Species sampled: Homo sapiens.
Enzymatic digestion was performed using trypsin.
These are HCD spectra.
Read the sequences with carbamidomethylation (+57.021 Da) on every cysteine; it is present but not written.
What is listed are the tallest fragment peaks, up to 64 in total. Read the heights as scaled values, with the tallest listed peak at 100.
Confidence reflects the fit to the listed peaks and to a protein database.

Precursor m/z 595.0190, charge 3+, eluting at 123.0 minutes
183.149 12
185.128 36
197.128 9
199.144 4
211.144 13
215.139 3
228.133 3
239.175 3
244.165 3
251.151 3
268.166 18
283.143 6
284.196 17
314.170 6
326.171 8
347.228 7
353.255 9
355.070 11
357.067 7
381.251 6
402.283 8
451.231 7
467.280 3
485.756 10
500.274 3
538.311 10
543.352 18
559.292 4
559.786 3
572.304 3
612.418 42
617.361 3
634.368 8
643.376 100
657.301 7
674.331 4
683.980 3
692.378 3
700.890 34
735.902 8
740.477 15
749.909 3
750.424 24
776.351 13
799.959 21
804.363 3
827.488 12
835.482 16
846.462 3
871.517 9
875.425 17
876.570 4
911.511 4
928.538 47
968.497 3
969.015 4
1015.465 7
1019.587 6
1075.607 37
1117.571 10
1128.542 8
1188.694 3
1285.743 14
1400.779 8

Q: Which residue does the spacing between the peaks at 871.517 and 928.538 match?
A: The gap comes to 57.021. The residue that fits is glycine (G), residue mass 57.021.

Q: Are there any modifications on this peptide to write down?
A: Modifications to report: none.

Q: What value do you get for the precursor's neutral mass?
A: 1782.035 Da, the result of (m/z minus 1.00728) times 3.

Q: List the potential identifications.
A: LAVVDPLFGMQPIRVK, high, 99%

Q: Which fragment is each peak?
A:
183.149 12 PL-CO internal
185.128 36 b2
197.128 9 unassigned
199.144 4 VV internal
211.144 13 PL internal
215.139 3 unassigned
228.133 3 unassigned
239.175 3 unassigned
244.165 3 unassigned
251.151 3 unassigned
268.166 18 unassigned
283.143 6 unassigned
284.196 17 b3
314.170 6 VVD internal
326.171 8 DPL internal
347.228 7 unassigned
353.255 9 unassigned
355.070 11 unassigned
357.067 7 unassigned
381.251 6 unassigned
402.283 8 y3
451.231 7 unassigned
467.280 3 unassigned
485.756 10 unassigned
500.274 3 unassigned
538.311 10 y9++
543.352 18 unassigned
559.292 4 unassigned
559.786 3 unassigned
572.304 3 unassigned
612.418 42 y5
617.361 3 unassigned
634.368 8 unassigned
643.376 100 y11++
657.301 7 unassigned
674.331 4 PLFGMQ internal
683.980 3 unassigned
692.378 3 y12-NH3++
700.890 34 y12++
735.902 8 unassigned
740.477 15 y6
749.909 3 unassigned
750.424 24 y13++
776.351 13 unassigned
799.959 21 y14++
804.363 3 unassigned
827.488 12 unassigned
835.482 16 y15++
846.462 3 unassigned
871.517 9 y7
875.425 17 unassigned
876.570 4 unassigned
911.511 4 y8-NH3
928.538 47 y8
968.497 3 unassigned
969.015 4 unassigned
1015.465 7 unassigned
1019.587 6 unassigned
1075.607 37 y9
1117.571 10 unassigned
1128.542 8 unassigned
1188.694 3 y10
1285.743 14 y11
1400.779 8 y12
Probable second peptide in the scan: AEYLHTWGGLLPVISK [z=3] - y3 347.228; y5 543.352; b9 1015.465; b10 1128.542